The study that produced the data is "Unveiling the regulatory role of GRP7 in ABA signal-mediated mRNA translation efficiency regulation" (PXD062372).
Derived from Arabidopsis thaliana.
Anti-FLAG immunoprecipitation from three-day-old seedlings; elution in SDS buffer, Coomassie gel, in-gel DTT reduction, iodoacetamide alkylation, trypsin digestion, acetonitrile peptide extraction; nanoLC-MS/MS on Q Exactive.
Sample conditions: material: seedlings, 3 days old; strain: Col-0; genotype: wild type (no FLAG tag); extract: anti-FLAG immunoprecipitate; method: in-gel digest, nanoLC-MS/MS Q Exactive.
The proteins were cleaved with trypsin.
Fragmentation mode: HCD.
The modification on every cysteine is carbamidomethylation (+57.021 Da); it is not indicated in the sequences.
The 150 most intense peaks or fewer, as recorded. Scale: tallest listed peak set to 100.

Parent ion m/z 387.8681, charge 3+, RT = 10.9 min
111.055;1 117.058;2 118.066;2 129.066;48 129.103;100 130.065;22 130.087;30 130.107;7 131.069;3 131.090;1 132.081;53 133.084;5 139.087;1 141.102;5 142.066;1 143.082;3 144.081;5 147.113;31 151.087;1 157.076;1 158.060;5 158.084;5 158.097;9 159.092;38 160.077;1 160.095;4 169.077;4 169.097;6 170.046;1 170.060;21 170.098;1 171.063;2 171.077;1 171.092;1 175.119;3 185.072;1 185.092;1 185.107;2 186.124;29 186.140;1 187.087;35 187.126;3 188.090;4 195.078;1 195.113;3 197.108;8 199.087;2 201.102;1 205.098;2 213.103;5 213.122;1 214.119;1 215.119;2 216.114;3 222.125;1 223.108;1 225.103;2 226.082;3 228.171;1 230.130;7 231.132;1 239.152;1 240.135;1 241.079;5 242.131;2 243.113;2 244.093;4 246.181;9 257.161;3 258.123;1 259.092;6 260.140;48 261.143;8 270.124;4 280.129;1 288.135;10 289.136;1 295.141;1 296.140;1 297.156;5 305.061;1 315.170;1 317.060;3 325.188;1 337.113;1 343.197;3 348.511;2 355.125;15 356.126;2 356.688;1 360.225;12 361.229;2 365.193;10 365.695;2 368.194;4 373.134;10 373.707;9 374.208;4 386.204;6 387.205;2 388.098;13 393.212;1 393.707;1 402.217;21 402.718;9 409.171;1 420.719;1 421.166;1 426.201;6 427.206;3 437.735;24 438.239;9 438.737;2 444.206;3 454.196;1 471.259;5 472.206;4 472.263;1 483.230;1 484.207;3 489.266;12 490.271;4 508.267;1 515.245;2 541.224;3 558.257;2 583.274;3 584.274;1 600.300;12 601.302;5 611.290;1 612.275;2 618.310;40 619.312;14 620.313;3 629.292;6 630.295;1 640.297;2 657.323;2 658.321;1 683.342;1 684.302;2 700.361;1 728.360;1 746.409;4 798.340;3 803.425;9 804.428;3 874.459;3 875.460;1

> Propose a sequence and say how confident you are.
TWAGKEENVK (confident)

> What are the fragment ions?
129.103: y1-H2O+, 130.087: y1-NH3+, 130.107: y1-H2O+ M+1, 131.090: y1-NH3+ M+1, 147.113: y1+, 159.092: imm(W), 160.095: imm(W) M+1, 228.171: y2-H2O+, 246.181: y2+, 257.161: int(AGK), 260.140: a2+, 261.143: a2+ M+1, 270.124: b2-H2O+, 288.135: b2+, 289.136: b2+ M+1, 343.197: y3-NH3+, 355.125: int(EEN-H2O), 356.126: int(EEN-H2O) M+1, 360.225: y3+, 361.229: y3+ M+1, 365.193: y6-NH3++, 365.695: y6-NH3++ M+1, 373.134: int(EEN), 373.707: y6++, 374.208: y6++ M+1, 386.204: int(AGKE), 387.205: int(AGKE) M+1, 393.212: y7-H2O++, 393.707: y7-NH3++, 402.217: y7++, 402.718: y7++ M+1, 437.735: y8++, 438.239: y8++ M+1, 444.206: int(GKEE), 471.259: y4-H2O+, 472.206: int(EENV), 472.263: y4-H2O+ M+1, 489.266: y4+, 490.271: y4+ M+1, 600.300: y5-H2O+, 601.302: y5-H2O+ M+1, 618.310: y5+, 619.312: y5+ M+1, 620.313: y5+ M+2, 746.409: y6+, 803.425: y7+, 804.428: y7+ M+1, 874.459: y8+, 875.460: y8+ M+1

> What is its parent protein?
Fructose-bisphosphate aldolase 8, cytosolic (FBA8, Q9LF98), residues 307 to 316; it is shared, with other genes numbering 3.

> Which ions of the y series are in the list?
y1, y2, y3, y4, y5, y6, y7 and y8.